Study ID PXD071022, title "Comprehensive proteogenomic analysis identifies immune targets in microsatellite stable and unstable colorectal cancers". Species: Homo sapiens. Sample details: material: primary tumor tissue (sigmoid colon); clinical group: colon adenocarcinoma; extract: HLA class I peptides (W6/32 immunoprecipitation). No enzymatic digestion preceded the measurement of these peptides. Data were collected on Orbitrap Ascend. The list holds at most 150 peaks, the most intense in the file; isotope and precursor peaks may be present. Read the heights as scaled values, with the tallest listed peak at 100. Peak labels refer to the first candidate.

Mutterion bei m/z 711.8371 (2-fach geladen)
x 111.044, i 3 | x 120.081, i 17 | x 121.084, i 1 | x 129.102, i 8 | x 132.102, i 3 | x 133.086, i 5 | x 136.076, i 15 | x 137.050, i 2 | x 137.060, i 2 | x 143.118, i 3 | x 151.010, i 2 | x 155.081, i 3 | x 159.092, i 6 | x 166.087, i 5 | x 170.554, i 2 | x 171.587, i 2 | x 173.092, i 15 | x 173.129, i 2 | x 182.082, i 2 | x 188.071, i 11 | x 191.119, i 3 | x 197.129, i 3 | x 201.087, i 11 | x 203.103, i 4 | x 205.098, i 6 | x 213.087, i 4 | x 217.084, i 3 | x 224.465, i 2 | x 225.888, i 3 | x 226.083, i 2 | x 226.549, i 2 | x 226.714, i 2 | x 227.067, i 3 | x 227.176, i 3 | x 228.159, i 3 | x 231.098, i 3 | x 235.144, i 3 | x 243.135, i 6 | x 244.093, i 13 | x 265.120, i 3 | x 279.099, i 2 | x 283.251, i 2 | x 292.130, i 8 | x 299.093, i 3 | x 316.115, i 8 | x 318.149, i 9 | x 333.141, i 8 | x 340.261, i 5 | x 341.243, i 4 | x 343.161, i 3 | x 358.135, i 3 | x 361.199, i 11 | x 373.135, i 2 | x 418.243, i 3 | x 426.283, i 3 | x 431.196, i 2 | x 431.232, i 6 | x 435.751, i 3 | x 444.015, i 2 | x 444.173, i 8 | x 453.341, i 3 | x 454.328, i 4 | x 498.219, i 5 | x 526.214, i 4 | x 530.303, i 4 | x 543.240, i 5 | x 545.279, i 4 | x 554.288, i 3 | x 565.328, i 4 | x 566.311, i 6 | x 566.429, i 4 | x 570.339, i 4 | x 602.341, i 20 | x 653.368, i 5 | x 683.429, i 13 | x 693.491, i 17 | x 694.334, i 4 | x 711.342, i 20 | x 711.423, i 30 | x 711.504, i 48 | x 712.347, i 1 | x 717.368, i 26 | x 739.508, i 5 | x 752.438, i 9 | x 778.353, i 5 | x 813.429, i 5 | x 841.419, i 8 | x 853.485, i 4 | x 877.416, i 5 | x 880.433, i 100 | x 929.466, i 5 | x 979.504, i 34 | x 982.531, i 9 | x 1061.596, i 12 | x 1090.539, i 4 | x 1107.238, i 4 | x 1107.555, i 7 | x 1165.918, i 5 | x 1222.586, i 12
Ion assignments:
ion	m/z
imm. Y	136.08
imm. W	159.09
a2	173.09
b2	201.09
y1	205.10
int DQ	244.09
int YD	279.10
b3	316.12
int DQV	343.16
y2	361.20
int EDQ	373.14
b4	444.17
b5-NH3	526.21
b5	543.24
y9-H2O++	545.28
y9++	554.29
y5	602.34
y6	717.37
y7	880.43
y8	979.50
y9-NH3	1090.54
y9	1107.56
y10	1222.59
Candidates:
- AEDQVYDAAVRW (firm, 99%)
Elemental formula: C63H91N17O21; Calculated mass: 1421.6575 Da; Bond coverage: 8 of 11; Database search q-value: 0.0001; Taxon: Homo sapiens; Neutral mass: 1421.660 Da; Residues whose order the peaks leave open: A1-E2, A8-V10